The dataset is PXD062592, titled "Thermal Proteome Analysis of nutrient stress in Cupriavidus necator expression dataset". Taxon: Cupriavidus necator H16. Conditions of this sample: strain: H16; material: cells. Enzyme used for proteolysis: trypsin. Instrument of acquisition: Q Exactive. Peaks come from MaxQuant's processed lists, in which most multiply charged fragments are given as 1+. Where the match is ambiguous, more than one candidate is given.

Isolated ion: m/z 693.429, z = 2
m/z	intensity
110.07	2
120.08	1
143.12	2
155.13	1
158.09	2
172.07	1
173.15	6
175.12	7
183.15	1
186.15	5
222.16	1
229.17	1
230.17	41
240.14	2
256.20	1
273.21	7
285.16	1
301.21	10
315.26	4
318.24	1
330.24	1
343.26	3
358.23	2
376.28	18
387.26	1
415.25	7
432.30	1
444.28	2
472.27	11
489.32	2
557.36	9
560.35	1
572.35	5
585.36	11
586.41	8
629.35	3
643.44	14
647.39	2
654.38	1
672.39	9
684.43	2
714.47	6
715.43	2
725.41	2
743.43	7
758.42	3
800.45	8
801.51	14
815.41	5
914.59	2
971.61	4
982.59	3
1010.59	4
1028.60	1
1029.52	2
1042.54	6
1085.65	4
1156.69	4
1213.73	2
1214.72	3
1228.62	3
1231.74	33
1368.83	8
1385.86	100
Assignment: [TMT6plex]-ANGISAGPIK[TMT6plex]
Confidence in the match: 99%
Modifications: a TMT 6/10/11-plex tag on the N-terminus and a TMT 6/10/11-plex tag on K10 | Elemental formula: C56[13C]8H110N14[15N]2O17 | Intensity explained: 70% | Bonds covered: 8 of 9 | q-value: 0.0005 | Protein's organism: Cupriavidus necator | Measured neutral mass: 1384.843 Da
Ion assignments:
230.17 → tag ion
273.21 → a1
285.16 → internal NGI
301.21 → b1
376.28 → y1
387.26 → a2
415.25 → b2
444.28 → a3
472.27 → b3
557.36 → a4
585.36 → b4
586.41 → y3
643.44 → y4
654.38 → b5-H2O
672.39 → b5
684.43 → precursor-H2O²⁺
714.47 → y5
715.43 → a6
725.41 → b6-H2O
743.43 → b6
800.45 → b7
801.51 → y6
914.59 → y7
971.61 → y8
982.59 → a9
1010.59 → b9
1085.65 → y9
1385.86 → precursor